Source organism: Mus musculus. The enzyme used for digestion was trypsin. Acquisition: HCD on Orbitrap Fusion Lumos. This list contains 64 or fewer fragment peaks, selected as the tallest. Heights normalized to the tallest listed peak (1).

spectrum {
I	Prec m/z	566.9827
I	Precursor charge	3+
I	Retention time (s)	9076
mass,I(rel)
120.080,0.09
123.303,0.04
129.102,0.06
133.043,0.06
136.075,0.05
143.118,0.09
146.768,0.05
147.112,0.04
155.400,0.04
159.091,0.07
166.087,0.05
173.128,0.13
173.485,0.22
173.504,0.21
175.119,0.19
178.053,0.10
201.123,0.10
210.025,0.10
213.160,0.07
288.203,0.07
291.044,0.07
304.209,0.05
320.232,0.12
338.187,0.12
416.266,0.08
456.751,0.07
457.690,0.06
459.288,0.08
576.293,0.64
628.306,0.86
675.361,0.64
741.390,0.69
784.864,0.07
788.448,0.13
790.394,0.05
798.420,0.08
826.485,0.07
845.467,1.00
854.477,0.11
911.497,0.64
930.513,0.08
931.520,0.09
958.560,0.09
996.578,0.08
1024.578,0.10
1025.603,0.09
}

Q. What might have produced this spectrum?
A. ARGEVDILGIVC[Carbamidomethyl]QLR, firm, 99%

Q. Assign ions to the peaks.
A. y1 at 175.119; y2 at 288.203; y3 at 416.266; y4 at 576.293; y5 at 675.361; y5(2+) at 338.187; y6 at 788.448; y7 at 845.467; y8 at 958.560; b6 at 628.306; b7 at 741.390; b8 at 854.477; b9 at 911.497; b10 at 1024.578; a8 at 826.485; internal IV at 213.160; immonium C(cam) at 133.043

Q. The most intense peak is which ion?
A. m/z 845.467 is y7: the last 7 residues (GIVCQLR), charge 1+.